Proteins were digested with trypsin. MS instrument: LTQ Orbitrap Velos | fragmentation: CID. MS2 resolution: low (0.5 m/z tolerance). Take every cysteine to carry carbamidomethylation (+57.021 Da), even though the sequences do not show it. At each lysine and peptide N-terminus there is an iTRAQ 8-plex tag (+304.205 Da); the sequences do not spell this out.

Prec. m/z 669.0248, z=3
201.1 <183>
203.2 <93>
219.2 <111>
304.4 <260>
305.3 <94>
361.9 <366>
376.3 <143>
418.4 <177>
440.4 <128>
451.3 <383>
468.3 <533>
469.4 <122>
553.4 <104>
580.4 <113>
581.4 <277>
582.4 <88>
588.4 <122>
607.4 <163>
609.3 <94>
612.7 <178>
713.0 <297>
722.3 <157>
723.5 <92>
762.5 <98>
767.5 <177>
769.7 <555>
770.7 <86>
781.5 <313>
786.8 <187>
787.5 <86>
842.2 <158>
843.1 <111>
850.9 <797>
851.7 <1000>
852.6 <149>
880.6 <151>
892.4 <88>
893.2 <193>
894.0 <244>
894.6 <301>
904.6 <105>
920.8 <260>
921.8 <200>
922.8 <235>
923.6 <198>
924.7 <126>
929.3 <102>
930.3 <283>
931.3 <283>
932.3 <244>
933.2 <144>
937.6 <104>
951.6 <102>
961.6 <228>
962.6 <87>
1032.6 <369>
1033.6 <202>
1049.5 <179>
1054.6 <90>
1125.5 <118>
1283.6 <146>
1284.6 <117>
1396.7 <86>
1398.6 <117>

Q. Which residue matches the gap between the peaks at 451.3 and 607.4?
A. The residue mass of arginine (R) is 156.1, which matches the gap of 156.1.

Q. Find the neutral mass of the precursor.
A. It is 2004.053 Da, since (m/z − 1.00728) × 3 gives that value.

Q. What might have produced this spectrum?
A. YLAEVACGDDRK
Match probability: 0.99
Lower-ranked matches: none

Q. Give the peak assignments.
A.
y2++: 304.4
y3++: 361.9
y1+: 451.3
b1+: 468.3
b1+ iso1: 469.4
a2+: 553.4
b2+: 581.4
b2+ iso1: 582.4
y2+: 607.4
y8++: 612.7
y10++: 713.0
y3+: 722.3
y3+ iso1: 723.5
y11++: 769.7
b4+: 781.5
b5+: 880.6
y5+: 894.6
b6+: 951.6
y6+: 1054.6
y7+: 1125.5
b9+: 1283.6
b9+ iso1: 1284.6
b10+: 1398.6

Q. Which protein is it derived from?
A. 14-3-3 protein theta (Ywhaq, P68255, Rattus norvegicus), residues 128 to 139.

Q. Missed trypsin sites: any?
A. 1 missed: after R11.